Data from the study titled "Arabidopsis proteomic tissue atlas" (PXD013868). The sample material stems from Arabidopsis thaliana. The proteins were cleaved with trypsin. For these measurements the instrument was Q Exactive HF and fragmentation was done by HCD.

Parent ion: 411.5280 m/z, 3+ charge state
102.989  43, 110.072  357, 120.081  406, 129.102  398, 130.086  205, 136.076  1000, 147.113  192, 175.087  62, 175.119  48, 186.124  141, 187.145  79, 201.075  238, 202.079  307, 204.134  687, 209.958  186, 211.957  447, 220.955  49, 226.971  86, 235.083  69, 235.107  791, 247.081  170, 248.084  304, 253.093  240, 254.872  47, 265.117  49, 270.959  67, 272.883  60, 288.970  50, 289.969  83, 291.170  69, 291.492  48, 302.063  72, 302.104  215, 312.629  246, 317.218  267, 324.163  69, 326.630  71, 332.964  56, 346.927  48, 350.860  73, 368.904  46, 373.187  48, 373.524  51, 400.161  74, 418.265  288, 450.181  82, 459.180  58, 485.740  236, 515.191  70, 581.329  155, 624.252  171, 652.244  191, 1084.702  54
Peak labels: y1 +K = 147.113 | y2 +G = 204.134 | y3 +I = 317.218 | y4 +T = 418.265 | y5 +Y = 581.329 | y5^2 = 291.170 | y8^2 +HDH = 485.740 | y8^3 = 324.163 | y9^3 +F = 373.187 | b3 +DFH = 400.161 | b4 +D = 515.191 | b5 +H = 652.244 | b5^2 = 326.630 | y1-H2O = 129.102 | y1-NH3 = 130.086 | y2-H2O = 186.124 | a2 = 235.107 | a5 = 624.252 | internal-HD = 253.093 | internal-YT = 265.117 | imm H = 110.072 | imm F = 120.081 | imm Y = 136.076 | y9^3 13C = 373.524
Best hit: DFHDHYTIGK
Confidence: 0.99
Theoretical neutral mass: 1231.5622 Da
Precursor error: -0.0 ppm
Explained intensity: 65%
Cleavages seen: 9 of 9
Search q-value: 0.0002
Observed mass: 1231.562 Da